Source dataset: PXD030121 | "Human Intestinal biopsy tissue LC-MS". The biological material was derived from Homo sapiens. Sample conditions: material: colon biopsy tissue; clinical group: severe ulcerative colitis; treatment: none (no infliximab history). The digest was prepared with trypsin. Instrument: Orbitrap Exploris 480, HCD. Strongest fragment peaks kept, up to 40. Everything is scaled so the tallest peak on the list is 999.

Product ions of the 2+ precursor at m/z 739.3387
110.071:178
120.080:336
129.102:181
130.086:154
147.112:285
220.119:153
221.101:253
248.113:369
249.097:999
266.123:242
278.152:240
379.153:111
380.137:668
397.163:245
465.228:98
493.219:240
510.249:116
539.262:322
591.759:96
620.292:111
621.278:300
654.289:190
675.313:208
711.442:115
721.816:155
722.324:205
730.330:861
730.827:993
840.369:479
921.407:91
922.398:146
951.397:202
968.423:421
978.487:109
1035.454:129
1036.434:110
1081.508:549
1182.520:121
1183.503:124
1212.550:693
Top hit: QHMLQWDNFMK
Chance of being right: 0.99
Mods: none; Formula: C66H96N18O17S2; Explained intensity: 88%; Bond coverage: 9 of 10; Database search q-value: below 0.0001; Protein: Biogenesis of lysosome-related organelles complex 1 subunit 5 (BLOC1S5, Q8TDH9); Position in protein: 140-150
Peaks accounted for:
110.07,H immonium
120.08,F immonium
129.10,y1-H2O
130.09,y1-NH3
147.11,y1
248.11,b2-H2O
249.10,b2-NH3
266.12,b2
278.15,y2
379.15,b3-H2O
380.14,b3-NH3
397.16,b3
493.22,b4-NH3
510.25,b4
539.26,y4
591.76,b9-H2O(2+)
620.29,b5-H2O
621.28,b5-NH3
654.29,y5
675.31,y10(2+)
730.33,prec-H2O(2+)
730.83,prec-NH3(2+)
840.37,y6
921.41,b7-H2O
951.40,y7-NH3
968.42,y7
1036.43,b8-NH3
1081.51,y8
1182.52,b9-H2O
1183.50,b9-NH3
1212.55,y9